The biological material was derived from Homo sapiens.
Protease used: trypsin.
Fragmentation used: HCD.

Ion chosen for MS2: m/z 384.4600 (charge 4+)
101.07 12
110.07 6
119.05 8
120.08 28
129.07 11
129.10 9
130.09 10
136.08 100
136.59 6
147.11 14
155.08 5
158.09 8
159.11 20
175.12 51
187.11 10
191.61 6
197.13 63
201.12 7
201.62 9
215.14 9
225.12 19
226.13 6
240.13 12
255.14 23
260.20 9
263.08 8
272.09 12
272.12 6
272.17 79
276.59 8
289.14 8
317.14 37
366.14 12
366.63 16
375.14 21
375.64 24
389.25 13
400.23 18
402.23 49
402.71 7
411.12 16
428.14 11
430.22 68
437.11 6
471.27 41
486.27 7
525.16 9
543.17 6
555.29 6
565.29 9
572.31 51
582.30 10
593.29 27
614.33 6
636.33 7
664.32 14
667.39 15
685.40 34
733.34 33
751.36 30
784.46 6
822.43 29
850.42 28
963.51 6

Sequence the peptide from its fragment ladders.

The precursor m/z of 384.4600 at charge 4+ translates to a neutral mass of 1533.811 Da.

y series, read from the C-terminus, starting from water plus a proton (19.018):
y1 175.12: +156.10 = R
y2 272.17: +97.05 = P
y3 400.23: +128.06 = Q
y4 471.27: +71.04 = A
y5 572.31: +101.04 = T
y6 685.40: +113.09 = L/I
y7 784.46: +99.06 = V
Interval from the last y ion to the full peptide (MH+): 750.36 = a gap, left open

b series read N-terminus first; origin at a proton (1.007):
b2 317.14: +316.13 = maybe C(+57.02) + R; order not shown
b3 430.22: +113.08 = L/I
b4 593.29: +163.07 = Y
b5 664.32: +71.03 = A
b6 751.36: +87.04 = S
b7 850.42: +99.06 = V
b8 963.51: +113.09 = L/I

Sequence with mass gaps: <gap 316.13>LYASVLTAQPR. Any L could be I.

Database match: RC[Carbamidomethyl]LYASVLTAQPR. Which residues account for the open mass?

- RC[Carbamidomethyl]: calculated 316.132, observed 316.13
Calculated mass 1533.809 Da; observed 1533.811 Da.

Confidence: 99%
Peak identities: Imm-Q 101.07; Imm-Y 136.08; y2 2+ 136.59; y1-NH3 158.09; internal SV-CO 159.11; y1 175.12; internal SV 187.11; internal LT-H2O 197.13; internal LT 215.14; y2-NH3 255.14; y2 272.17; a2 289.14; b2 317.14; y3 400.23; a3 402.23; b3 430.22; y4 471.27; y5-NH3 555.29; a4 565.29; y5 572.31; b4 593.29; a5 636.33; b5 664.32; y6-H2O 667.39; y6 685.40; b6-H2O 733.34; b6 751.36; y7 784.46; a7 822.43; b7 850.42; b8 963.51